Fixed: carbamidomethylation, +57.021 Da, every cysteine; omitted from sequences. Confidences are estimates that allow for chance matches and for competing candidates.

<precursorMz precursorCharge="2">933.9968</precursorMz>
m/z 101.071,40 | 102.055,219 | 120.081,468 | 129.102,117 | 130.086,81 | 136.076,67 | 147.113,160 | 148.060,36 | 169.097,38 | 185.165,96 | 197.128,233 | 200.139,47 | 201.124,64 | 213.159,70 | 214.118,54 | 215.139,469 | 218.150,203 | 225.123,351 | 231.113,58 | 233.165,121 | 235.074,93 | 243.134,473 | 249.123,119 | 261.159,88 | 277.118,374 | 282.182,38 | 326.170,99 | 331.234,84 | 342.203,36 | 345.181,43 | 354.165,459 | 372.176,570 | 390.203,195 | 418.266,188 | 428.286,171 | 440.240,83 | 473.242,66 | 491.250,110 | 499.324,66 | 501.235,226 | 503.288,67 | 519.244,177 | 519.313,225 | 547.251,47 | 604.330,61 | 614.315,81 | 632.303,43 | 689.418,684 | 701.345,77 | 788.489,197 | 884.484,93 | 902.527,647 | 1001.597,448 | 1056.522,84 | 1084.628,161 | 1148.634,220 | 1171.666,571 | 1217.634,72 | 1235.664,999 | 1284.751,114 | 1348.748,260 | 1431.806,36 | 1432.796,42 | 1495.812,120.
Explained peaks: 147.113 y1 +K; 218.150 y2 +A; 331.234 y3 +L; 418.266 y4 +S; 519.313 y5 +T; 689.418 y7 +GL; 788.489 y8 +V; 902.527 y9 +N; 1001.597 y10 +V; 1148.634 y11 +M[Oxidation]; 1235.664 y12 +S; 1348.748 y13 +L; 1495.812 y14 +F; 243.134 b2 +EL; 372.176 b3 +E; 519.244 b4 +F; 129.102 y1-H2O; 130.086 y1-NH3; 200.139 y2-H2O; 201.124 y2-NH3; 1084.628 y11-CH4SO; 1171.666 y12-CH4SO; 1284.751 y13-CH4SO; 225.123 b2-H2O; 354.165 b3-H2O; 501.235 b4-H2O; 614.315 b5-H2O; 701.345 b6-H2O; 102.055 a1; 215.139 a2; 491.250 a4; 214.118 internal VN; 233.165 internal FL-CO; 235.074 internal SM[Oxidation]; 249.123 internal EF-CO; 261.159 internal FL; 277.118 internal EF; 390.203 internal LEF; 503.288 internal LEFL; 120.081 immonium F
Candidates:
- ELEFLSM[Oxidation]VNVGLTSLAK (confident)
Formula: C83H139N19O27S
Precursor error: -1.0 ppm
Cleavages seen: 14 of 16
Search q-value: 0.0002
Protein's organism: Danio rerio
Observed mass: 1865.979 Da
Order not shown by the fragments: E1-L2, G11-L12

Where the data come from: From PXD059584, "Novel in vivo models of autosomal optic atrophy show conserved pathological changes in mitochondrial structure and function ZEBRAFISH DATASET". This sample is of Danio rerio origin. Experimental condition: material: larval heads. The peptides result from digestion with trypsin. The peptides were measured on Q Exactive. The peak lists were processed by MaxQuant, which moves fragments of known charge to their 1+ m/z.